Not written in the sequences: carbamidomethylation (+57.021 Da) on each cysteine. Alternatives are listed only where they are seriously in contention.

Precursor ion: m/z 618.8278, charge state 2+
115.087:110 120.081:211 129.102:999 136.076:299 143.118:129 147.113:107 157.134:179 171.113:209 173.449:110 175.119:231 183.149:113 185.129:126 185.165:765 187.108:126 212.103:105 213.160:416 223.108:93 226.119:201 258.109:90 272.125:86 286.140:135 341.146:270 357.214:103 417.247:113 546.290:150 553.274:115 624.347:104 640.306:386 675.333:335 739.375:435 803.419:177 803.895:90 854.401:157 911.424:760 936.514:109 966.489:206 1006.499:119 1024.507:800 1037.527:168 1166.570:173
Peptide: IVIGDVSYSAGR
Certainty: 0.90
Formula: C54H89N15O18; Error: -8.0 ppm; Matched intensity: 54%; Measured neutral mass: 1235.641 Da; Residues the ladder does not order: I1-V2, Y8-G11
Assignments: 136.076 -> immonium Y; 143.118 -> int(IG-CO); 171.113 -> int(IG); 175.119 -> y1; 185.165 -> a2; 187.108 -> int(VS); 213.160 -> b2; 272.125 -> int(GDV); 286.140 -> int(IGD); 553.274 -> y5; 640.306 -> y6; 739.375 -> y7; 854.401 -> y8; 911.424 -> y9; 1006.499 -> y10-H2O; 1024.507 -> y10

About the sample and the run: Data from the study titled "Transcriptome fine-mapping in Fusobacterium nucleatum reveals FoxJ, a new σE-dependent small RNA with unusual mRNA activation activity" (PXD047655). Sample species: Fusobacterium nucleatum subsp. nucleatum ATCC 23726. The sample: strain: ATCC 23726; material: cells; genome: NZ_CP028109.1. For digestion, trypsin was used. MS2 spectra: HCD, acquired on Orbitrap Fusion.